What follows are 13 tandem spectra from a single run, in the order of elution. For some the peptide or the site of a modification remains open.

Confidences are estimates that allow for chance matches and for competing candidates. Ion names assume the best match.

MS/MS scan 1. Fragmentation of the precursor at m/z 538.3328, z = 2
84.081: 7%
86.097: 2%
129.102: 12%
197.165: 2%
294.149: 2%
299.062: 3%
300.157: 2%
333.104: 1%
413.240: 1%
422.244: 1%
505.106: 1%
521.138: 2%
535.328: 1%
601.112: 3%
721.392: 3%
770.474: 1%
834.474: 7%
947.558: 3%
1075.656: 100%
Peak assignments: immonium K-NH3 84.081, immonium L/I 86.097, y2 294.149, y3 422.244, y4 535.328, y6 721.392, y7-CH4SO 770.474, y7 834.474, y8 947.558, precursor 1075.656
Peptide candidates: {"KIIADIKKM(+15.99)": "probable, 90%"}

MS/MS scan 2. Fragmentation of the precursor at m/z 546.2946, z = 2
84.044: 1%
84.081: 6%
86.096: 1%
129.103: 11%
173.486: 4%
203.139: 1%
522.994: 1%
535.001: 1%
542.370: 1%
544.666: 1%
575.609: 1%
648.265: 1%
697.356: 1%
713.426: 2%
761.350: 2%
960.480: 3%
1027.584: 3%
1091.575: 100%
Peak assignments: no ion series assigned
Peptide candidates: unidentified

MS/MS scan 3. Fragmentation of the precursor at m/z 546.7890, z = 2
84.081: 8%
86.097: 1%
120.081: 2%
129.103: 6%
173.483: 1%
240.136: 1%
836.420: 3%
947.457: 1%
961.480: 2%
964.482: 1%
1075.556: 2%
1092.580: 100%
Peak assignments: immonium K-NH3 84.081, immonium L/I 86.097, immonium F 120.081, b2-NH3 240.136, y7 836.420, y8-NH3 947.457, b8 961.480, y8 964.482
Peptide candidates: {"KQAEKDNFL": "likely, 75%", "KQEGKEGGFI": "unlikely, 15%"}

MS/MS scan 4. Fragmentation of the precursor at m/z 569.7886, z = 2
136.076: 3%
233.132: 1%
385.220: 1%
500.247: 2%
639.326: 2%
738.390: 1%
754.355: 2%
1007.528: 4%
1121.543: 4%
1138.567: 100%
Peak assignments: immonium Y 136.076, b3 385.220, b4 500.247, y5 639.326, b6-NH3 738.390, y6 754.355, precursor 1138.567
Peptide candidates: {"RLDDRVYAM": "probable, 90%"}

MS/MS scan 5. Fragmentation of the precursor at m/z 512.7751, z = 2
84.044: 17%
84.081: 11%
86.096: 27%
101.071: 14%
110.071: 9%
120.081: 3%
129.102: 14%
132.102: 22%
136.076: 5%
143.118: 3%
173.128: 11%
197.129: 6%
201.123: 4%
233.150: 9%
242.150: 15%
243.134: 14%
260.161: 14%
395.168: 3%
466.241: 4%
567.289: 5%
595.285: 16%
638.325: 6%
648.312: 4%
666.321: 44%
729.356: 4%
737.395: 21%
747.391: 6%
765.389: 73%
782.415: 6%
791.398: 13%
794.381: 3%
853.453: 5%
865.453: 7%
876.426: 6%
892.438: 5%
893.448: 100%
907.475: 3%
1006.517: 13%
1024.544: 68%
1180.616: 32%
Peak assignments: immonium E-H2O 84.044, immonium L/I 86.096, immonium Q 101.071, immonium H 110.071, y1 132.102, a2 143.118, y2-H2O 242.150, y2-NH3 243.134, y2 260.161, int(HGEA) 395.168, b5 466.241, a6 567.289, b6 595.285, a7 638.325, b7-H2O 648.312, b7 666.321, a8 737.395, b8 765.389, a9 865.453, b9-NH3 876.426, b9 893.448, precursor 1024.544
Peptide candidates: {"GLTHGEAVQL": "confident, 98%"}

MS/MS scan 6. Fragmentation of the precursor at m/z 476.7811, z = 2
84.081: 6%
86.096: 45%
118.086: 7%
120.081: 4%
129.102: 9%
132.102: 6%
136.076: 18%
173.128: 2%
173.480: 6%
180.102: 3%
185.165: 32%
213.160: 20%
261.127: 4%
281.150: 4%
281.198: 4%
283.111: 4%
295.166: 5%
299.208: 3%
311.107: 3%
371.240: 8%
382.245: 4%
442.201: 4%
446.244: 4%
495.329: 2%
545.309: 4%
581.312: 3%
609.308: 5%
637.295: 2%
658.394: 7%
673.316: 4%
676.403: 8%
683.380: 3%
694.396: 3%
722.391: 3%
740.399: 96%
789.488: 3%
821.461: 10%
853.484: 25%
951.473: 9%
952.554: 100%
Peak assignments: immonium K-NH3 84.081, immonium L/I 86.096, y1 132.102, immonium Y 136.076, a2 185.165, b2 213.160, int(IM(+15.99)) 261.127, int(M(+15.99)Y-CO) 283.111, y2 295.166, int(LGK) 299.208, int(M(+15.99)Y) 311.107, y3 442.201, int(GKIM(+15.99)) 446.244, b6 658.394, y6-CH4SO 676.403, y5 683.380, y6 740.399, y7-CH4SO 789.488, b7 821.461, y7 853.484, precursor 952.554
Peptide candidates: {"VLGKIM(+15.99)YI": "confident, 99%"}

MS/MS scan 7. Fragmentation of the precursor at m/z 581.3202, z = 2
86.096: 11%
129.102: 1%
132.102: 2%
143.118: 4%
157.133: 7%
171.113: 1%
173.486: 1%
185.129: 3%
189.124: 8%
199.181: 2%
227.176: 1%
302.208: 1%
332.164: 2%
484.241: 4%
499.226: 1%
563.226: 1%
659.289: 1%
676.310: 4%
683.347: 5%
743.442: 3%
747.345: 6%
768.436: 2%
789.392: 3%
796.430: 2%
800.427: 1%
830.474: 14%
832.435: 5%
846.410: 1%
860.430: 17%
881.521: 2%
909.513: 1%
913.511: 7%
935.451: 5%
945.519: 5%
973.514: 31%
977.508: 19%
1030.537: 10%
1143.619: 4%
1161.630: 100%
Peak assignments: immonium L/I 86.096, y1 132.102, a2 157.133, y2-H2O 171.113, b2 185.129, y2 189.124, int(LI-CO) 199.181, int(LI) 227.176, y3 302.208, b3 332.164, b7-CH4SO 683.347, y7 743.442, b7 747.345, b8-CH4SO 796.430, y8 830.474, a8 832.435, b8 860.430, b9-CH4SO 909.513, y9-CH4SO 913.511, a9 945.519, b9 973.514, y9 977.508, b10 1030.537, precursor 1161.630
Peptide candidates: {"AIM(+15.99)SGRDLIGI": "confident, 99%"}

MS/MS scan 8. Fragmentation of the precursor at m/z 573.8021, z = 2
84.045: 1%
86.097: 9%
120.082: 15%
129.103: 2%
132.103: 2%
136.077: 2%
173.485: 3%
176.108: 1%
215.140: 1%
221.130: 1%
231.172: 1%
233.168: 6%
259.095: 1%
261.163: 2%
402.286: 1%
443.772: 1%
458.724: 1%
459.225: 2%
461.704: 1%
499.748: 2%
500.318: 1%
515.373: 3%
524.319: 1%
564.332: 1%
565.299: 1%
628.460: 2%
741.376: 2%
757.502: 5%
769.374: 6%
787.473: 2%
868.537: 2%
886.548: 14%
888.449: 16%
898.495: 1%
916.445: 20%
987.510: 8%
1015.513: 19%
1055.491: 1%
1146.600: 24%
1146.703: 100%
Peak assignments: immonium L/I 86.097, immonium F 120.082, y1 132.103, immonium Y 136.077, a2 221.130, y2 231.172, b7++ 458.724, b8-NH3++ 499.748, precursor-NH3++ 565.299, a6 741.376, b6 769.374, a7 888.449, y7 898.495, b7 916.445, b8 1015.513
Peptide candidates: {"FTYRSNFVL": "likely, 80%"}

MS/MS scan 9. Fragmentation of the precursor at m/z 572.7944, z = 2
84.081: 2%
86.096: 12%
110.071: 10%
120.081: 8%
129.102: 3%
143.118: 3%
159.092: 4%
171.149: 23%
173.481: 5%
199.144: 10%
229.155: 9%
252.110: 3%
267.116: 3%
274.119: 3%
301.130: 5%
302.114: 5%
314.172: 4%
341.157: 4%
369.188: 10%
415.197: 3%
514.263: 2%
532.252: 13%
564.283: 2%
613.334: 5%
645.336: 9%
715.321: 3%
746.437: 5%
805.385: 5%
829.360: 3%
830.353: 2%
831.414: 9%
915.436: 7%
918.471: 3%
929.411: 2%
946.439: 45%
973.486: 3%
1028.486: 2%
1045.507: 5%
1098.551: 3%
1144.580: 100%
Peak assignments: immonium L/I 86.096, immonium H 110.071, immonium W 159.092, a2 171.149, b2 199.144, int(HN) 252.110, int(DW-CO) 274.119, int(YH) 301.130, int(DW) 302.114, b3 314.172, y3 369.188, int(DWL) 415.197, int(VDWL) 514.263, y4 532.252, precursor-NH3++ 564.283, b5 613.334, y5 645.336, y6 831.414, y7-NH3 929.411, y7 946.439, y8-NH3 1028.486, y8 1045.507, precursor 1144.580
Peptide candidates: {"VVDWLYHNV": "confident, 99%"}

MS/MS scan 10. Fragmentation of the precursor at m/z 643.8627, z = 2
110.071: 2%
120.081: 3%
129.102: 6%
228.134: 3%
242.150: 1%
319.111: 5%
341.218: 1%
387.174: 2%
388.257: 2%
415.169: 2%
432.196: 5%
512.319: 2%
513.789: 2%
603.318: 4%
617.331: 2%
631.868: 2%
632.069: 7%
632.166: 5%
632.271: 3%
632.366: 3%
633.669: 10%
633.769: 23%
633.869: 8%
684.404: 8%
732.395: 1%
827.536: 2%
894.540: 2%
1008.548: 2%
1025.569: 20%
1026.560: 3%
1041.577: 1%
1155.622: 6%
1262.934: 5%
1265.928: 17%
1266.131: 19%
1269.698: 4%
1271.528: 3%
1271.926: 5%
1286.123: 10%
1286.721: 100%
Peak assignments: y2-H2O 228.134, y5 603.318, b6 684.404, b8 894.540, b9 1041.577, b10 1155.622, precursor 1286.721
Peptide candidates: {"RLIDSVPLM(+15.99)NL": "probable, 90%"}

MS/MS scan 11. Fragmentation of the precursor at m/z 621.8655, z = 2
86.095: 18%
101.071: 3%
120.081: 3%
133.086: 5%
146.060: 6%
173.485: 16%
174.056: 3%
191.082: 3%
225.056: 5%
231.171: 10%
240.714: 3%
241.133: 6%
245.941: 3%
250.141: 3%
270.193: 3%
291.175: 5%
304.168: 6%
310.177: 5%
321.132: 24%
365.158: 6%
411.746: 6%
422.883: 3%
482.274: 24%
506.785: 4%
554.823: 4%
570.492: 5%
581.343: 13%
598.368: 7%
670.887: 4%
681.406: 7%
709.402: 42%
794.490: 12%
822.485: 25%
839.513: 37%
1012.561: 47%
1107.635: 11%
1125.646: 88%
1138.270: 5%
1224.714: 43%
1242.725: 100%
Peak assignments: no ion series assigned
Peptide candidates: unassigned

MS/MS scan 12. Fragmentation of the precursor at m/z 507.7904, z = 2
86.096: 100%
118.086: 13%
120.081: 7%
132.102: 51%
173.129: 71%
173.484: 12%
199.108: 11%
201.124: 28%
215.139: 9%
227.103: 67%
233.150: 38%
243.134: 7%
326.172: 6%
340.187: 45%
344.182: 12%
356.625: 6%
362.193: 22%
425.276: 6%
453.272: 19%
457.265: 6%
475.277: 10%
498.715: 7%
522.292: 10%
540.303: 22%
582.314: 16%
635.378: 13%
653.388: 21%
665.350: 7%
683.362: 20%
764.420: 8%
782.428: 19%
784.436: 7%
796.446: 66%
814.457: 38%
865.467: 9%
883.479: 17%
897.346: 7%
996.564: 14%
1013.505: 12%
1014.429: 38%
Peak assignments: immonium L/I 86.096, y1 132.102, a2 173.129, int(PE-CO) 199.108, b2 201.124, y2-H2O 215.139, int(PE) 227.103, y2 233.150, int(EI) 243.134, int(LPE) 340.187, y3-H2O 344.182, y3 362.193, int(LPEI) 453.272, y4-H2O 457.265, y4 475.277, b5-H2O 522.292, b5 540.303, int(PEIIE) 582.314, b6-H2O 635.378, b6 653.388, int(PEIIET) 683.362, b7-H2O 764.420, b7 782.428, y7-H2O 796.446, y7 814.457, b8-H2O 865.467, b8 883.479
Peptide candidates: {"SLPEIIETL": "confident, 99%"}

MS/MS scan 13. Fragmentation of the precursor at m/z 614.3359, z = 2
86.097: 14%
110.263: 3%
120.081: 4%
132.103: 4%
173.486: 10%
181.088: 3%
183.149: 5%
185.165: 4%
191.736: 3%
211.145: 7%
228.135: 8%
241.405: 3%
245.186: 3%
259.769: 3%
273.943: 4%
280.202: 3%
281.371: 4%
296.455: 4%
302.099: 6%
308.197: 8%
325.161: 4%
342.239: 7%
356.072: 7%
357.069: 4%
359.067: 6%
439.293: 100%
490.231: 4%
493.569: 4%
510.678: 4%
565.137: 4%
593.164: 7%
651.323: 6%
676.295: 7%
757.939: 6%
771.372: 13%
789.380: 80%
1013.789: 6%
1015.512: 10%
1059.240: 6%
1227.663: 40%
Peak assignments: immonium L/I 86.097, immonium F 120.081, y1 132.103, int(LP-CO) 183.149, int(LP) 211.145, b2 228.135, y2 245.186, int(DEG) 302.099, int(LPP) 308.197, y3 342.239, y4 439.293, b4 490.231, b6 676.295, b7-H2O 771.372, b7 789.380, precursor 1227.663
Peptide candidates: {"VQFDEGLPPIL": "confident, 99%"}

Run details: The biological material was derived from Homo sapiens. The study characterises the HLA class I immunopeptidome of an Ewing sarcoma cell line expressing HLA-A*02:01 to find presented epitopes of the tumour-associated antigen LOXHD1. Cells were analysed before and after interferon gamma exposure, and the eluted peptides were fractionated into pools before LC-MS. Experimental condition: run type: fraction series; strain: SK-N-MC expressing HLA-A*02:01; material: cells; health: Ewing sarcoma; treatment: untreated; extract: HLA class I peptides (bb7.2 immunoprecipitation); fraction: 7. Protease: none. Spectrometer: Orbitrap Fusion.